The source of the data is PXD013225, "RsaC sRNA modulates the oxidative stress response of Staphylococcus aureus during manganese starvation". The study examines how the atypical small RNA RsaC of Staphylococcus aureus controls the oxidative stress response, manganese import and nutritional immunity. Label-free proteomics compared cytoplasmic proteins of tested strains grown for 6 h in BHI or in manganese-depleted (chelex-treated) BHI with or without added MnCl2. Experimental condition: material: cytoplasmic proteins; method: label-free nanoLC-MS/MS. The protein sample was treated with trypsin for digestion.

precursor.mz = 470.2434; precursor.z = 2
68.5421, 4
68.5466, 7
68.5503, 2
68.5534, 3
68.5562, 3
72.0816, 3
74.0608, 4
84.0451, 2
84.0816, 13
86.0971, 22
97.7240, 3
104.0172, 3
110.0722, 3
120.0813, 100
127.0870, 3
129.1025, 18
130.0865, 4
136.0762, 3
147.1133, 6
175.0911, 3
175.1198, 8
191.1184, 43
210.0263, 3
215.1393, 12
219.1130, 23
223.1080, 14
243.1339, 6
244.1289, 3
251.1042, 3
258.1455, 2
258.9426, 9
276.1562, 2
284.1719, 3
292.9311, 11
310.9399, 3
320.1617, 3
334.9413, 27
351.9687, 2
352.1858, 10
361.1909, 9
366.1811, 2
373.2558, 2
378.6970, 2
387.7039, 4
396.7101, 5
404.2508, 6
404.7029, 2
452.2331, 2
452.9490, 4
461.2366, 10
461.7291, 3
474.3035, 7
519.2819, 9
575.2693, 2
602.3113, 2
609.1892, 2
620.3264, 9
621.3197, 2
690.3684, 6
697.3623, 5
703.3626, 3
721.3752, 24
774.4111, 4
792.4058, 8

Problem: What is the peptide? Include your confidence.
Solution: FATTDKEK
Confidence: 99%

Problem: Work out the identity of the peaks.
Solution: 147.1133 = y1 | 276.1562 = y2 | 404.2508 = y3 | 519.2819 = y4 | 620.3264 = y5 | 721.3752 = y6 | 361.1909 = y6^2 | 792.4058 = y7 | 396.7101 = y7^2 | 219.1130 = b2 | 320.1617 = b3 | 129.1025 = y1-18 | 130.0865 = y1-17 | 258.1455 = y2-18 | 602.3113 = y5-18 | 703.3626 = y6-18 | 352.1858 = y6-18^2 | 387.7039 = y7-18^2 | 191.1184 = a2 | 461.2366 = prec-18^2 | 461.7291 = prec-17^2 | 244.1289 = internal-DK | 74.0608 = imm. T | 84.0451 = imm. E-18 | 84.0816 = imm. K-17 | 120.0813 = imm. F

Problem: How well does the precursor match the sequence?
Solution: Theory gives m/z 470.2427; the error is then +1.4 ppm.

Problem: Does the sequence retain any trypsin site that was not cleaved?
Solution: 1 in total, after K6.

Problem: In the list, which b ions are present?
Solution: b2 and b3.